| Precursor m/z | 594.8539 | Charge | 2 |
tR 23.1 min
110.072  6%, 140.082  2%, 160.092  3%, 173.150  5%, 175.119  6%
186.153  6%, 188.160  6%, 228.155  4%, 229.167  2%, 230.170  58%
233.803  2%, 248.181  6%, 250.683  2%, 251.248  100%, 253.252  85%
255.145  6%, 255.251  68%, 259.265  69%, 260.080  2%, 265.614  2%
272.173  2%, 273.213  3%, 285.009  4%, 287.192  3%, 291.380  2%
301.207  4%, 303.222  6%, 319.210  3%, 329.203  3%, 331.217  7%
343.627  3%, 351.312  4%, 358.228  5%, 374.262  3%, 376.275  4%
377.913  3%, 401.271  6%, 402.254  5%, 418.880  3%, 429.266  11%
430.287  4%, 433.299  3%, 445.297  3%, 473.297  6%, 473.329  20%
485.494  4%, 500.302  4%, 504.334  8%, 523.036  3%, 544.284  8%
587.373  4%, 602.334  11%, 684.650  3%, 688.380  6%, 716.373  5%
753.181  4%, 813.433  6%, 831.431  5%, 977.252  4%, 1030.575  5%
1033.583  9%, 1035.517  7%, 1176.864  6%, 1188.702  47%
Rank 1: (tmt)-AGAASEPK(tmt) (probable, 90%)
Mods: a TMT 6/10/11-plex tag on the N-terminus and a TMT 6/10/11-plex tag on K8 | Elemental formula: C46[13C]8H91N11[15N]2O16 | Calculated mass: 1187.6916 Da | Intensity explained: 25% | Bonds covered: 6 of 7 | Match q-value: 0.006 | Measured neutral mass: 1187.693 Da | Residues whose order the peaks leave open: S5-E6
Peak annotations:
110.072  6% n/a, 140.082  2% n/a, 160.092  3% n/a, 173.150  5% n/a, 175.119  6% n/a
186.153  6% n/a, 188.160  6% n/a, 228.155  4% n/a, 229.167  2% n/a, 230.170  58% tag ion
233.803  2% n/a, 248.181  6% n/a, 250.683  2% n/a, 251.248  100% n/a, 253.252  85% n/a
255.145  6% n/a, 255.251  68% n/a, 259.265  69% n/a, 260.080  2% n/a, 265.614  2% n/a
272.173  2% n/a, 273.213  3% a(1), 285.009  4% n/a, 287.192  3% n/a, 291.380  2% n/a
301.207  4% b(1), 303.222  6% n/a, 319.210  3% n/a, 329.203  3% n/a, 331.217  7% n/a
343.627  3% n/a, 351.312  4% n/a, 358.228  5% b(2), 374.262  3% n/a, 376.275  4% y(1)
377.913  3% n/a, 401.271  6% a(3), 402.254  5% n/a, 418.880  3% n/a, 429.266  11% b(3)
430.287  4% n/a, 433.299  3% n/a, 445.297  3% n/a, 473.297  6% n/a, 473.329  20% y(2)
485.494  4% n/a, 500.302  4% b(4), 504.334  8% n/a, 523.036  3% n/a, 544.284  8% n/a
587.373  4% n/a, 602.334  11% n/a, 684.650  3% n/a, 688.380  6% a(6), 716.373  5% b(6)
753.181  4% n/a, 813.433  6% b(7), 831.431  5% n/a, 977.252  4% n/a, 1030.575  5% n/a
1033.583  9% n/a, 1035.517  7% n/a, 1176.864  6% n/a, 1188.702  47% precursor

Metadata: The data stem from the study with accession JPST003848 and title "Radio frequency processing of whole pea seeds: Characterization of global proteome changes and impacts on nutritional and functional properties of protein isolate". The specimen is from Lathyrus oleraceus subsp. oleraceus. Recorded for this sample: material: seed protein isolate. The digestion used trypsin. Acquisition was done on Q Exactive.